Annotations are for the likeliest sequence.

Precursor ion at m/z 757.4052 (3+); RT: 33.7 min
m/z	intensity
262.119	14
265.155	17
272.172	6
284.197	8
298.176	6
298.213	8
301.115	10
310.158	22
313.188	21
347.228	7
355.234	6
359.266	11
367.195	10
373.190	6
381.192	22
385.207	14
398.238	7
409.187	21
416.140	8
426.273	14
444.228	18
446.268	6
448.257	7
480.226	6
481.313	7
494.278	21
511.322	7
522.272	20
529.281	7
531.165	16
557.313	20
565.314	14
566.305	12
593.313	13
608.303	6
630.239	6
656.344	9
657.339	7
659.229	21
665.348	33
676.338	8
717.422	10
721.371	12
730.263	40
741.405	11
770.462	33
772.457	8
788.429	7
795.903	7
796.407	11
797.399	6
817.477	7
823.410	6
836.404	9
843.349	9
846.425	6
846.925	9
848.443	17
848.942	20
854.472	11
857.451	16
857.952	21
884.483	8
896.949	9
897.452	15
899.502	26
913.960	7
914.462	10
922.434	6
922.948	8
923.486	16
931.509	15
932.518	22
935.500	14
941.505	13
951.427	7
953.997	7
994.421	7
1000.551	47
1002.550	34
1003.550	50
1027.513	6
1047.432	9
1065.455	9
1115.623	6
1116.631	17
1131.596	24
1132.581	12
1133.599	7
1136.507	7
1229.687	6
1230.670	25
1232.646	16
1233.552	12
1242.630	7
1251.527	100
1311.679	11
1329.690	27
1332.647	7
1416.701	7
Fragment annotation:
int. PSL 298.176
b(3) 298.213
int. AIQ 313.188
y(3) 359.266
int. IQM 373.190
int. PSLS 385.207
b(4) 426.273
int. AIQM 444.228
b(5) 557.313
y(8) 2+ 566.305
y(9)-NH3 2+ 608.303
y(10)-H2O 2+ 656.344
y(10) 2+ 665.348
b(7) 741.405
y(5) 770.462
y(14)-H2O 2+ 848.443
y(14)-NH3 2+ 848.942
b(8) 854.472
y(14) 2+ 857.451
y(14) 2+ 13C 857.952
y(6) 899.502
y(15)-H2O 2+ 913.960
y(15)-NH3 2+ 914.462
b(9) 941.505
y(7) 1000.551
y(8) 1131.596
y(9) 1232.646
y(10)-H2O 1311.679
y(10) 1329.690
Possible sequences:
- IAIQMPSLSPTMTEGK[Biotin]IVK	0.90
Mods: biotinylation on K16
Elemental formula: C100H172N24O29S3
Monoisotopic mass: 2269.1884 Da
Intensity explained: 35%
Bond coverage: 12 of 18
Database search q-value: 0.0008
Residues whose order the peaks leave open: I1-I3, P6-S7, G15-K16, I17-K19

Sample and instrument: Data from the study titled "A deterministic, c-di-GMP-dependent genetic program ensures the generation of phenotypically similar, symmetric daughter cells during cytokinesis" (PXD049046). In terms of species, the sample is from Myxococcus xanthus. Conditions of this sample: material: cells; treatment: biotin 100 µM and cephalexin 35 µg/ml; time: 4 h; medium: 1% CTT liquid medium; extract: streptavidin enrichment of biotinylated proteins, on-bead tryptic digest. Enzymatic digestion was performed using trypsin. Fragmentation by HCD; spectra measured on Orbitrap Exploris 480.